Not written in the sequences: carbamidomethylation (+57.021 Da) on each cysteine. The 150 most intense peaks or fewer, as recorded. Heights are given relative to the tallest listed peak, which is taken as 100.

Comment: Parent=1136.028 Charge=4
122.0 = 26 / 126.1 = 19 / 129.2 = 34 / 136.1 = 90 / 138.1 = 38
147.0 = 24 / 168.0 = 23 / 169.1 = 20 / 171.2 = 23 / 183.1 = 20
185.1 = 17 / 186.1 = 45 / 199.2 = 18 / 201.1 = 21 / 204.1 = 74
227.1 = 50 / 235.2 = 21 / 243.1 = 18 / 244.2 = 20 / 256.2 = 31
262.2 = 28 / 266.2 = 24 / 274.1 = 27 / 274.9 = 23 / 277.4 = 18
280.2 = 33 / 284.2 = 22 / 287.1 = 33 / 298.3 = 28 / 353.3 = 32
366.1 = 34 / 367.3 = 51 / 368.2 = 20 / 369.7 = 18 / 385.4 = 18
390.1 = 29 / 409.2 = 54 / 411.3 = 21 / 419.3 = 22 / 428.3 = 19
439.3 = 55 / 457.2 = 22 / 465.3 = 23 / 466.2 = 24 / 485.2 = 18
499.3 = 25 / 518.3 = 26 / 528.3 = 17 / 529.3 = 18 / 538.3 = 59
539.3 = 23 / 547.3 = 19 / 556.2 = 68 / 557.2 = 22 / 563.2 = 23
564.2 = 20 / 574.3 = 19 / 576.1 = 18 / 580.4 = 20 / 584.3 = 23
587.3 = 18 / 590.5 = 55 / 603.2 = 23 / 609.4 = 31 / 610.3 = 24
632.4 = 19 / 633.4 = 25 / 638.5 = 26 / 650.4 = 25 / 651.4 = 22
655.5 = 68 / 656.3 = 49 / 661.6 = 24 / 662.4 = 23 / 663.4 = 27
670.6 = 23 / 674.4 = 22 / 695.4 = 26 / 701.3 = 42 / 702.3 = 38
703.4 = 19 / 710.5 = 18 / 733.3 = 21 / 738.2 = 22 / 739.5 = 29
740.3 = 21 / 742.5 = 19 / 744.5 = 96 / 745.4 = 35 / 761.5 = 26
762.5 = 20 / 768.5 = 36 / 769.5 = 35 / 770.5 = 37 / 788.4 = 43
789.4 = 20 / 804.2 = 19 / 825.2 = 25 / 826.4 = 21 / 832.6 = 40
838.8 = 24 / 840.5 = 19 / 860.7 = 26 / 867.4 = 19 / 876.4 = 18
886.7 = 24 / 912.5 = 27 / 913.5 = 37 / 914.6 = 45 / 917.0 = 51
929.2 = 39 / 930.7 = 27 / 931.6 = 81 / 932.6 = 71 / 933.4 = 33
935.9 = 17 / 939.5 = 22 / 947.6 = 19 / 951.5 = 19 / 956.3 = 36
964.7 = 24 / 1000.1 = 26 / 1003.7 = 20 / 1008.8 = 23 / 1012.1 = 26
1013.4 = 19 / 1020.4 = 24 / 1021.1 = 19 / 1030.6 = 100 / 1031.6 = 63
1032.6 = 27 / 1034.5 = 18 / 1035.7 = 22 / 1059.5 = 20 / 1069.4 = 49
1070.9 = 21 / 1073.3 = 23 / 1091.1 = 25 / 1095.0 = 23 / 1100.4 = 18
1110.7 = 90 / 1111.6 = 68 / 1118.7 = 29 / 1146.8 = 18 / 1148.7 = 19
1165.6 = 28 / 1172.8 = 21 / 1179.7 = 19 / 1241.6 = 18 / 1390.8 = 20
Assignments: 129.2 y1-H2O, 136.1 imm. Y, 147.0 y1, 171.2 b2, 244.2 y2-H2O, 262.2 y2, 353.3 b4-H2O, 409.2 y3, 428.3 b5, 538.3 y4, 539.3 y4 M+1, 556.2 b6 or y10++, 609.4 y5, 655.5 b7, 738.2 y6, 744.5 y13++, 768.5 b8, 912.5 y8, 931.6 b9, 1013.4 y9, 1030.6 b10, 1031.6 b10 M+1, 1110.7 y10 or b21++, 1390.8 y12
Assignment: AVVTGQVLYVPDPEYVSSVESSPSLS(+79.97)PVSPLS(+79.97)PTSSEAEFDK (25%); or AVVTGQVLYVPDPEYVSSVESS(+79.97)PSLSPVSPLS(+79.97)PTSSEAEFDK (20%); or AVVTGQVLYVPDPEYVSSVESSPSLSPVS(+79.97)PLS(+79.97)PTSSEAEFDK (10%); or AVVTGQVLYVPDPEYVSSVESSPS(+79.97)LSPVSPLS(+79.97)PTSSEAEFDK (10%); or other (35%)
The doubt is over which residue is modified.

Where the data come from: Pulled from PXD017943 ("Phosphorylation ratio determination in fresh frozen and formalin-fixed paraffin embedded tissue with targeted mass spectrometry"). Derived from Homo sapiens. Data acquired on Orbitrap Fusion Lumos. Fragment m/z values are accurate only to about 0.5.